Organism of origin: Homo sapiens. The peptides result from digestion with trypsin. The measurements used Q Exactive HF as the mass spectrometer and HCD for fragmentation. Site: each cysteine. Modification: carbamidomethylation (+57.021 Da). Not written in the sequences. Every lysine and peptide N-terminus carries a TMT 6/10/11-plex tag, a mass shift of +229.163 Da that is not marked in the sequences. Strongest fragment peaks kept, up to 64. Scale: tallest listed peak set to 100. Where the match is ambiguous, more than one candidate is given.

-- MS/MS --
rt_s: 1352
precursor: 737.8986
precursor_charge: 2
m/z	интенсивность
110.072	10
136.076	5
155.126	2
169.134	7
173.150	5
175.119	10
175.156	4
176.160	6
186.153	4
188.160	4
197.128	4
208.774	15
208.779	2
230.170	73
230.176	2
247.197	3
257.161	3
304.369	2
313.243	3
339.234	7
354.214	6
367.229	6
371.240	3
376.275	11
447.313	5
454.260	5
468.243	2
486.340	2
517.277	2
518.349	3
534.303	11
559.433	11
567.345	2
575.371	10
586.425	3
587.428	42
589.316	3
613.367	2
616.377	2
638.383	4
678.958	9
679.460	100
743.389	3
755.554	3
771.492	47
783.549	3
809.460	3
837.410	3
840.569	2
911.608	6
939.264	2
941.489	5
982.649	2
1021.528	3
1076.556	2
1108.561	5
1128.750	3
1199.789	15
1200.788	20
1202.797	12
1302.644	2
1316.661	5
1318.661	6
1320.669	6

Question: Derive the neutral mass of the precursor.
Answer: From (m/z − 1.00728) × 2 we get 1473.783 Da.

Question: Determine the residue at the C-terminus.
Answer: Arginine [R].

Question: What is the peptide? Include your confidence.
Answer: HSLASSEYPVR
Confidence in the match: very strong
Lower-ranked matches: none close

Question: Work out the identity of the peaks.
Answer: {"110.072": "imm H", "136.076": "imm Y", "175.119": "y1", "230.170": "cleaved tag", "257.161": "y2-NH3", "339.234": "a1", "354.214": "y3-NH3", "367.229": "b1", "371.240": "y3", "454.260": "b2", "517.277": "y4-NH3", "534.303": "y4", "567.345": "b3", "638.383": "b4", "837.410": "y7", "941.489": "b7", "1021.528": "y9", "1108.561": "y10"}
Probably co-isolated: QSSGPGASSGTSGDHGELVVR (3+), giving y4 486.340, b4 589.316, b6 743.389, y7 809.460